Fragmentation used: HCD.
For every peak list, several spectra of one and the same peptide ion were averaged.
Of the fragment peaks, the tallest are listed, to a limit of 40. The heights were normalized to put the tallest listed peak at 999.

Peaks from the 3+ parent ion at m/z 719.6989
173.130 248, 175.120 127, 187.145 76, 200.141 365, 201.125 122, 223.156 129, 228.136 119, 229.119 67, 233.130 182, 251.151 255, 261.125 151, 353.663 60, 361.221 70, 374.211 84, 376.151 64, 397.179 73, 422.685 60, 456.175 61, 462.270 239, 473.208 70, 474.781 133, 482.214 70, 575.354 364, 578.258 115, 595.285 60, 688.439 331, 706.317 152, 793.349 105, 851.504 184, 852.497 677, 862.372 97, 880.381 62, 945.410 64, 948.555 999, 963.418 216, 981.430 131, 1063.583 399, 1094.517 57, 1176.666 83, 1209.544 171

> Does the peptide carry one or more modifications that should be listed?
No, there is none to report.

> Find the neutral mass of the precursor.
2156.075 Da. Working: subtract the proton mass 1.00728 from the m/z, then multiply by 3.

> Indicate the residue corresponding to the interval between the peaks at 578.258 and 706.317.
Gap: 128.059 | Match: glutamine (Q) | Residue mass: 128.059

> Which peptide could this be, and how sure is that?
HLPDDQSSTIDPYLITSVR (prob. 0.99)

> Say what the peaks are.
y1 (175.120) | internal-ID-CO (201.125) | a2 (223.156) | internal-ID (229.119) | internal-PY-CO (233.130) | b2 (251.151) | internal-PY (261.125) | b6^2 (353.663) | y3 (361.221) | internal-PYL (374.211) | internal-DPY (376.151) | b7^2 (397.179) | internal-PDDQ (456.175) | y4 (462.270) | y8^2 (474.781) | b9-H2O^2 (482.214) | y5 (575.354) | b5 (578.258) | y6 (688.439) | b6 (706.317) | b7 (793.349) | y7 (851.504) | b8-H2O (862.372) | b8 (880.381) | y8 (948.555) | b9-H2O (963.418) | b9 (981.430) | y9 (1063.583) | b10 (1094.517) | y10 (1176.666) | b11 (1209.544)

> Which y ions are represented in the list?
y1, y3, y4, y5, y6, y7, y8, y9 and y10.